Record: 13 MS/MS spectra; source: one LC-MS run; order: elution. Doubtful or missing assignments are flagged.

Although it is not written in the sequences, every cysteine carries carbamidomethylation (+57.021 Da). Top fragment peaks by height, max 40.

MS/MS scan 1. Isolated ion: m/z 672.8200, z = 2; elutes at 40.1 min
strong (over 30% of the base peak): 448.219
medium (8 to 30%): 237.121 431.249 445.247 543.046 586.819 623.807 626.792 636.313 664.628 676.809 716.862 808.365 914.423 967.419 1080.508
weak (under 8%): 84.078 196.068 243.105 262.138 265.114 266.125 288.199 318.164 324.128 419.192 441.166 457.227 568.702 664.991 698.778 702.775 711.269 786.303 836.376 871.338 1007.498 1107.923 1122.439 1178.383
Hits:
- TYLDESSESVSK	90%
Modified residues: none | Residues the ladder does not order: T1-Y2, D4-S6, S7-K12
Interpreted peaks: 237.121 is a2 | 265.114 is b2 | 636.313 is y6 | 967.419 is y9 | 1080.508 is y10

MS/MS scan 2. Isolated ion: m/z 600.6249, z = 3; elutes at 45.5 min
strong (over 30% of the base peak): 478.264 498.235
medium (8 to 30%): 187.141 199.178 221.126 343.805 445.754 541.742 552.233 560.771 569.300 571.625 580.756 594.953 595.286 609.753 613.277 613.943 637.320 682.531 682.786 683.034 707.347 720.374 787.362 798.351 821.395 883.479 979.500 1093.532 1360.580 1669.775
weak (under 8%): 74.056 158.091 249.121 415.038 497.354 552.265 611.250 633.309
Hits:
- ILVNHGESENAQDFAR	90%
Modified residues: none | Residues the ladder does not order: V3-N4, H5-E9, A11-R16
Interpreted peaks: 158.091 is y1-NH3 | 199.178 is a2 | 594.953 is parent-NH3(3+) | 595.286 is parent-NH3(3+) 13C | 707.347 is y6 | 787.362 is y14(2+) | 821.395 is y7 | 979.500 is b9 | 1093.532 is b10 | 1360.580 is y12 | 1669.775 is y15-NH3

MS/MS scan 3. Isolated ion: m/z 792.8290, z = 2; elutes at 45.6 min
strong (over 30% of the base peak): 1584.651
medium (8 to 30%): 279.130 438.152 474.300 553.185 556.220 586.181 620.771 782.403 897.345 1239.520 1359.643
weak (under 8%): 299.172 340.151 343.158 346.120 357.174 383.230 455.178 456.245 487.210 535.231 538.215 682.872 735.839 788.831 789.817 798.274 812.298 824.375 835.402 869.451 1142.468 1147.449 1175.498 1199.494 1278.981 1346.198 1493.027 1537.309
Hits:
- DETPGCTAEACAFR	60%
- other	40%
Interpreted peaks: 346.120 is b3 | 824.375 is y7 | 1142.468 is y10 | 1239.520 is y11 | 1584.651 is parent

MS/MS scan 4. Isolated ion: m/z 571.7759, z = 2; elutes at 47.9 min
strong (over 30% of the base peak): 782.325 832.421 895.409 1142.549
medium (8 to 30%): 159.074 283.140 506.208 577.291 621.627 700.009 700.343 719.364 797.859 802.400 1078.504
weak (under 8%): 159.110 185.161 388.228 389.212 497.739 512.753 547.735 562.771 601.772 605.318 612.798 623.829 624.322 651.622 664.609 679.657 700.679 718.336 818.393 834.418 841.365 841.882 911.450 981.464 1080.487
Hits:
- YFSQDIVDR	90%
Modified residues: none | Residues the ladder does not order: Y1-F2, S3-I6, V7-R9
Interpreted peaks: 283.140 is a2 | 389.212 is y3 | 562.771 is parent-H2O(2+) | 832.421 is y7 | 1142.549 is parent

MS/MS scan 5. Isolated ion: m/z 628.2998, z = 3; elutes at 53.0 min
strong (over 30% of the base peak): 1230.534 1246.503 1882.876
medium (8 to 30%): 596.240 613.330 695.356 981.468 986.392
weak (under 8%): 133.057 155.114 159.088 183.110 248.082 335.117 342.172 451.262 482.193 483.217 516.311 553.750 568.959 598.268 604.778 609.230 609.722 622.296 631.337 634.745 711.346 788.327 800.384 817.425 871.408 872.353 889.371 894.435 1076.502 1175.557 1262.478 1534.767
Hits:
- CSTIFVGHSVNDDYIR	90%
Modified residues: only the fixed ones | Residues the ladder does not order: C1-T3, F5-V6, G7-H8, V10-R16
Interpreted peaks: 622.296 is parent-H2O(3+) | 711.346 is y12(2+) | 894.435 is y7 | 981.468 is y8 | 1175.557 is y10 | 1534.767 is y13 | 1882.876 is parent

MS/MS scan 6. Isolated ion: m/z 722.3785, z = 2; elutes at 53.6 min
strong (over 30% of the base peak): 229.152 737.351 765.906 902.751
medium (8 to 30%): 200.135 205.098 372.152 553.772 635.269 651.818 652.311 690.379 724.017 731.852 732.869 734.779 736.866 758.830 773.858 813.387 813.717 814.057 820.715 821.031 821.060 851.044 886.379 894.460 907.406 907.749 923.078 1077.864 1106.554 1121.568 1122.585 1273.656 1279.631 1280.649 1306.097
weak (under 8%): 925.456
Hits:
- NQEICPIVETIK	60%
- other	40%
Interpreted peaks: 372.152 is b3 | 1279.631 is b11-H2O

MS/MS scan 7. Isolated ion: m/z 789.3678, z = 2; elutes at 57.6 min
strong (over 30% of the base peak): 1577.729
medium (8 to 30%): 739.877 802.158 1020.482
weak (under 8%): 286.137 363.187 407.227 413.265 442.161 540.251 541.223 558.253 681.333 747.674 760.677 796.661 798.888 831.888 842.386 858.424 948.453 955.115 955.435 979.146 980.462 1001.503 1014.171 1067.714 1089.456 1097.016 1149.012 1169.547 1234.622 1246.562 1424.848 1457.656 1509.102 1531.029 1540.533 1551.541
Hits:
- DGTANVYAYDFSVR	60%
- other	40%
Interpreted peaks: 442.161 is b5-NH3 | 540.251 is b6-H2O | 541.223 is b6-NH3 | 558.253 is b6 | 955.435 is b9 | 1020.482 is y8 | 1577.729 is parent

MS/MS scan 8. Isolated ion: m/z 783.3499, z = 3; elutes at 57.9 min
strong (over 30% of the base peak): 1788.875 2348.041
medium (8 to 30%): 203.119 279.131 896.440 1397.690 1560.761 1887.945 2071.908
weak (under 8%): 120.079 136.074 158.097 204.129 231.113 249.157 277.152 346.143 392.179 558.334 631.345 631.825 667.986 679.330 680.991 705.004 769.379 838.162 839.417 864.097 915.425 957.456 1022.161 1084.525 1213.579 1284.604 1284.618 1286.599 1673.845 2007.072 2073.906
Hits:
- YIYNFELEKEDSNYYDSR	50%
- other	50%
Interpreted peaks: 120.079 is Imm-F | 136.074 is Imm-Y | 249.157 is a2 | 277.152 is b2 | 2071.908 is y16 | 2348.041 is parent

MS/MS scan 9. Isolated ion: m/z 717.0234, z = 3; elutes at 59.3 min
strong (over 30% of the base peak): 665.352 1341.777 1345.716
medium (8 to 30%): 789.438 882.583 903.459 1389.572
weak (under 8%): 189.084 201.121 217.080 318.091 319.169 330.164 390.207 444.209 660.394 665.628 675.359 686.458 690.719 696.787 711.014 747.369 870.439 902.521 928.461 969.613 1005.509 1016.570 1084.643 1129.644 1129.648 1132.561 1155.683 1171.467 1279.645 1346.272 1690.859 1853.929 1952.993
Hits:
- VEGGGATGGLAFQTGVEEVASGR	90%
Modified residues: none | Residues the ladder does not order: V1-A11, Q13-T14, G15-V16, E17-V19, S21-R23
Interpreted peaks: 201.121 is a2 | 319.169 is y3 | 390.207 is y4 | 711.014 is parent-H2O(3+) | 747.369 is y7 | 870.439 is b11 | 903.459 is y9 | 1132.561 is y11 | 1279.645 is y12

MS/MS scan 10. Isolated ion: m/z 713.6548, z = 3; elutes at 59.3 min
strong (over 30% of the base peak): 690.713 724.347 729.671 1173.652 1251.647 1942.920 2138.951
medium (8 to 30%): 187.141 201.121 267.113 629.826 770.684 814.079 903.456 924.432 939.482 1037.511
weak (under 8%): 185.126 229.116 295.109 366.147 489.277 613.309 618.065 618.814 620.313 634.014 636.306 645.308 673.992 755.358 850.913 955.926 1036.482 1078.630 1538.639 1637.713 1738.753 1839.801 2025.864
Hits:
- IDATTVEYNMDHLDASGMR	90%
Modified residues: none | Residues the ladder does not order: E7-R19
Interpreted peaks: 201.121 is a2 | 229.116 is b2 | 955.926 is y17(2+) | 1538.639 is y13 | 1637.713 is y14 | 1738.753 is y15 | 1839.801 is y16 | 2025.864 is y18 | 2138.951 is parent

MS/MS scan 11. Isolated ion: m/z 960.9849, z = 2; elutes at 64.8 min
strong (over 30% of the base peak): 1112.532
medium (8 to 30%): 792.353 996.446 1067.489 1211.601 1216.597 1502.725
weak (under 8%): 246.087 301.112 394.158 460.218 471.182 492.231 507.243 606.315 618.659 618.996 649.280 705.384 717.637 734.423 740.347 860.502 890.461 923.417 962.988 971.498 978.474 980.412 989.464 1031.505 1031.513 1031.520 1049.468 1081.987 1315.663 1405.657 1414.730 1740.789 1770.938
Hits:
- TEYIVVGQPEVLDAMEK	90%
Modified residues: none | Residues the ladder does not order: T1-Y3, G7-Q8, P9-K17
Interpreted peaks: 394.158 is b3 | 460.218 is y4-H2O | 507.243 is b4 | 606.315 is b5 | 705.384 is b6 | 890.461 is b8 | 1031.505 is y9 | 1216.597 is y11 | 1315.663 is y12 | 1414.730 is y13

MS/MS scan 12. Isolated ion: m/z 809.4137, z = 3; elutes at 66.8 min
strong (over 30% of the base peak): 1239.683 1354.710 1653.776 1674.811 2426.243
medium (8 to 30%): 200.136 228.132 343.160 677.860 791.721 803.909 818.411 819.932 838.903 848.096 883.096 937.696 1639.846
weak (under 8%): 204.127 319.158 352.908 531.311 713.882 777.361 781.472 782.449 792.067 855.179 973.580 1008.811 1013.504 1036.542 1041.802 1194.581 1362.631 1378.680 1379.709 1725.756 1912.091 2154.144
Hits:
- KPTM(+15.99)NYVLAVVTQFNTNNVEK	60%
- other	40%
Interpreted peaks: 818.411 is y7 | 1194.581 is y10 | 2426.243 is parent

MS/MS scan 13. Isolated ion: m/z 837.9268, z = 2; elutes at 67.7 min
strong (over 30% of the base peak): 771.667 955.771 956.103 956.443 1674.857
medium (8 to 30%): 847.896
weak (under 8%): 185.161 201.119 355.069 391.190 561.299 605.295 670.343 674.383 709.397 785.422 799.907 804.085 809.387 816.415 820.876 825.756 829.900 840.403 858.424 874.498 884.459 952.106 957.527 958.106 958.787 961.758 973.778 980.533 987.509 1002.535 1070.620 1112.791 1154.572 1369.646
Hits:
- SLNDEELSILGITDR	90%
Modified residues: none | Residues the ladder does not order: S1-L7, S8-I9, G11-I12, T13-R15
Interpreted peaks: 391.190 is y3 | 561.299 is y5 | 674.383 is y6 | 785.422 is y14-H2O(2+) | 874.498 is y8 | 1154.572 is b11-NH3 | 1674.857 is parent

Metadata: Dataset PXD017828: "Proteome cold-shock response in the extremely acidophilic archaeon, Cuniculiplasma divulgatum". The analysed material came from Cuniculiplasma divulgatum. The sample: strain: S5 (JCM 30642T); material: cells; medium: modified DSMZ medium 88. Cleavage enzyme: trypsin.